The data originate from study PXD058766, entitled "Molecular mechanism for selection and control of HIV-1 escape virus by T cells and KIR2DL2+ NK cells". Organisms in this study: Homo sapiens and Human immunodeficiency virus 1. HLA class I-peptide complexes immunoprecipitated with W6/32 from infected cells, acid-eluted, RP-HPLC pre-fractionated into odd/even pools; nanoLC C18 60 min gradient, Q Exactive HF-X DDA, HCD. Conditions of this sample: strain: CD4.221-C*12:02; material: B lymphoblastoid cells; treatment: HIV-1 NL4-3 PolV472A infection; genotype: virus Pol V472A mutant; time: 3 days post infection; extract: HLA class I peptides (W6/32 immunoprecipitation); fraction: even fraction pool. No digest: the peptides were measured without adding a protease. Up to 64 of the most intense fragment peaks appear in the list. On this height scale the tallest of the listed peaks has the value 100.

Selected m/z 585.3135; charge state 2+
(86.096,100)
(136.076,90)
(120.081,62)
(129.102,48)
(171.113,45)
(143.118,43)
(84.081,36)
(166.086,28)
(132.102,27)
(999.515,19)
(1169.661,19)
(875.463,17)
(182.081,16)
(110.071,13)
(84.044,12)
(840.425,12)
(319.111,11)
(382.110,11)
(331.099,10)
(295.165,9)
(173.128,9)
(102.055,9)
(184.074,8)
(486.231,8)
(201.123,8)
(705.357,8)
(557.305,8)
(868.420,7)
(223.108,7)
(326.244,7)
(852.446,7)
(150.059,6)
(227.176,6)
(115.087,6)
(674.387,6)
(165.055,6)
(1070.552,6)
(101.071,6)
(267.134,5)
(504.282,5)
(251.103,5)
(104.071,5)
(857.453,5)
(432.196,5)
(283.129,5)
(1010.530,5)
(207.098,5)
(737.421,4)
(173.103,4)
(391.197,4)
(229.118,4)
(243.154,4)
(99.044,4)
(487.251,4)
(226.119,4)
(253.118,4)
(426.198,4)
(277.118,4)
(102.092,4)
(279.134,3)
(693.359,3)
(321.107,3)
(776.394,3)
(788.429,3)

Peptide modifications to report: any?
No, nothing to report.

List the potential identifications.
{"VAFDKINSYL": "confident, 99%"}

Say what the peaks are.
- immonium K-NH3, 84.081
- immonium L/I, 86.096
- immonium F, 120.081
- y1, 132.102
- immonium Y, 136.076
- a2, 143.118
- b2, 171.113
- int SY-CO, 223.108
- int SY, 251.103
- y2, 295.165
- int FDK, 391.197
- int FDKI, 504.282
- b6, 674.387
- y6, 737.421
- b7, 788.429
- y7, 852.446
- b8-H2O, 857.453
- b8, 875.463
- y8, 999.515
- y9, 1070.552

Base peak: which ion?
At m/z 86.096 the ion is immonium L/I, which denotes the immonium ion of leucine or isoleucine.

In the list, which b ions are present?
b2, b6, b7 and b8.

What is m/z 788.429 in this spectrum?
mz=788.429; ion=b7; description=the first 7 residues (VAFDKIN), charge 1+